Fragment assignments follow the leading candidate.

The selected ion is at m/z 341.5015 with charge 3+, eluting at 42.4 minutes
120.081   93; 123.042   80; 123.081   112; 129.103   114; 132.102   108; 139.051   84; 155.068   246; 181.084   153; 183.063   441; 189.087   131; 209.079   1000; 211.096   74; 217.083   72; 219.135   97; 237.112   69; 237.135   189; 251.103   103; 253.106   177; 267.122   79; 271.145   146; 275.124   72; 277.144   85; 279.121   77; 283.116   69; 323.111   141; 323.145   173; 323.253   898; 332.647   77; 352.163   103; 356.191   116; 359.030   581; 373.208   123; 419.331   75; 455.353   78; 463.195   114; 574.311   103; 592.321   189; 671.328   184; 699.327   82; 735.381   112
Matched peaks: 132.102: y1+ +L; 219.135: y2+ +S; 237.135: b2+ +HV; 352.163: b3+ +D; 699.327: b6-H2O+
First choice: HVDHVESSL, probability 80% or SEDVHVHSL, probability 10%
Observed mass: 1021.483 Da

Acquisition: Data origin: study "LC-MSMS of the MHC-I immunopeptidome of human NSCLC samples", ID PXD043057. Sample species: Homo sapiens. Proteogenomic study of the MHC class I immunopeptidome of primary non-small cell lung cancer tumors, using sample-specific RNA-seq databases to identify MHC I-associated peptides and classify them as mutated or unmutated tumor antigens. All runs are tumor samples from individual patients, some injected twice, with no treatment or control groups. Conditions of this sample: material: lung tumor tissue; clinical group: non-small cell lung carcinoma; extract: MHC class I immunoprecipitation (W6/32), eluted peptides. Data were acquired on peptides that had not been treated with a protease. Spectra were acquired on orbitrap.